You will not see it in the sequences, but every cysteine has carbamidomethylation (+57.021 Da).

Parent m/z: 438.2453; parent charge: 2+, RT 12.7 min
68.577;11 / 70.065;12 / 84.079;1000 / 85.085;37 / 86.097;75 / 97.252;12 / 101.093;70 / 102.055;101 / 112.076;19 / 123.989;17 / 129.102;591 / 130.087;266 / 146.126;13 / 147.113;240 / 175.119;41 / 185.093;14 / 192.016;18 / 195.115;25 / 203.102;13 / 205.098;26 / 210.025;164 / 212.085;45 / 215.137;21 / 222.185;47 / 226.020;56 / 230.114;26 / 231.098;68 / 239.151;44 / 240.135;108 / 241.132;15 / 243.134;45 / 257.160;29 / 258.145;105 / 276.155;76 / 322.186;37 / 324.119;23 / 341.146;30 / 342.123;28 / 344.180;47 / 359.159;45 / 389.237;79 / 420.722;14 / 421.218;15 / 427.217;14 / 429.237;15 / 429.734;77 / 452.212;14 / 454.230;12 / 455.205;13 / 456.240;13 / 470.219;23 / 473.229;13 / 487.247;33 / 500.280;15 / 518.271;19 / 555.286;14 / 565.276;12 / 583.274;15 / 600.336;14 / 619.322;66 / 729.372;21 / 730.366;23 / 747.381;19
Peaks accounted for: 84.079 imm. K-NH3 | 86.097 imm. L/I | 102.055 imm. E | 129.102 y1-H2O | 130.087 y1-NH3 | 147.113 y1 | 239.151 b2-H2O | 240.135 b2-NH3 | 257.160 b2 | 258.145 y2-H2O | 276.155 y2 | 344.180 internal TEL | 389.237 y3 | 429.237 prec-H2O++ | 429.734 prec-NH3++ | 470.219 b4-NH3 | 487.247 b4 | 500.280 y4-H2O | 518.271 y4 | 600.336 b5 | 619.322 y5 | 729.372 b6 | 730.366 y6-NH3 | 747.381 y6
Proposed peptides:
- KQTELEK: 0.99
Molecular formula: C37H66N10O14; Error: +0.1 ppm; Share of listed intensity explained: 73%; Bond coverage: 6 of 6; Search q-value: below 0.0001; Organism: Streptococcus pneumoniae

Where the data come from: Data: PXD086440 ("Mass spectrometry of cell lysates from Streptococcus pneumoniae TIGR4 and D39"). Species listed for the study: Streptococcus pneumoniae TIGR4 and Streptococcus pneumoniae D39. Recorded for this sample: strain: TIGR4; genotype: wild type; material: cell lysate; extract: size-exclusion fractions 4-5, >10 kDa, SDS-PAGE band. Peptides were produced with trypsin as the protease. Tandem mass spectra were obtained on Q Exactive HF.